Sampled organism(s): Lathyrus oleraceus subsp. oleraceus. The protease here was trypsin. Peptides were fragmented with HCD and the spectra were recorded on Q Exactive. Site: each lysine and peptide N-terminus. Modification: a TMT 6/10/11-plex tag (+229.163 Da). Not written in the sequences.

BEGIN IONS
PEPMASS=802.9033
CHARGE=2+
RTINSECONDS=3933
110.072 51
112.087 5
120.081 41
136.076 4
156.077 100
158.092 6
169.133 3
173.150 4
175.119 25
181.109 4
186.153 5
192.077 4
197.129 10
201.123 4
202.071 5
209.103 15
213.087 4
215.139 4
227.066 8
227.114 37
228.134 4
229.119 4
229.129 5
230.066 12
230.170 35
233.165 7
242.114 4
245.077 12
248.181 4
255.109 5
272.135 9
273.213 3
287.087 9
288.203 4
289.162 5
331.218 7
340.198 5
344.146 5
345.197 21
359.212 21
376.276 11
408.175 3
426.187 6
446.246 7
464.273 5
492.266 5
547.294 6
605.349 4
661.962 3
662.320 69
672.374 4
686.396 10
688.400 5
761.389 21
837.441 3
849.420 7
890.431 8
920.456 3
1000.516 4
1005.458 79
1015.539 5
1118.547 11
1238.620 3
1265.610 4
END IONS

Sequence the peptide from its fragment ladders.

Precursor at m/z 802.9033 and 2+, hence neutral mass 1603.792 Da.

From the C-terminus, the y series, with water plus one proton (19.018) as its origin:
y1 156.077: +137.059 = H
y2 227.114: +71.037 = A
y3 340.198: +113.084 = L/I
Remaining mass between the last y ion and MH+: 1264.60 = a gap (residues unknown)

With a proton (1.007) as the starting point, the b ladder from the N-terminus reads:
b1 359.212: +358.205 = E with the terminal +229.16
b2 446.246: +87.034 = S
b3 547.294: +101.048 = T
b4 662.320: +115.026 = D
b5 761.389: +99.069 = V
b6 890.431: +129.042 = E
b7 1005.458: +115.027 = D
b8 1118.547: +113.089 = L/I
b9 1265.610: +147.063 = F
Gap from the last b ion to MH+ - H2O: 321.18 = a gap (residues unknown)

The peptide matched here is ESTDVEDLFIAH; its mass is calculated as 1603.793 Da. The mass differences alone cannot distinguish L from I.

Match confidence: high
Annotation: 110.072 -> imm H, 120.081 -> imm F, 156.077 -> y1, 201.123 -> internal VE-CO, 209.103 -> y2-H2O, 227.066 -> internal ED-H2O, 227.114 -> y2, 229.119 -> internal VE, 230.170 -> whole tag, 245.077 -> internal ED, 331.218 -> a1, 340.198 -> y3, 344.146 -> internal DVE, 359.212 -> b1, 446.246 -> b2, 547.294 -> b3, 662.320 -> b4, 761.389 -> b5, 890.431 -> b6, 1005.458 -> b7, 1118.547 -> b8, 1265.610 -> b9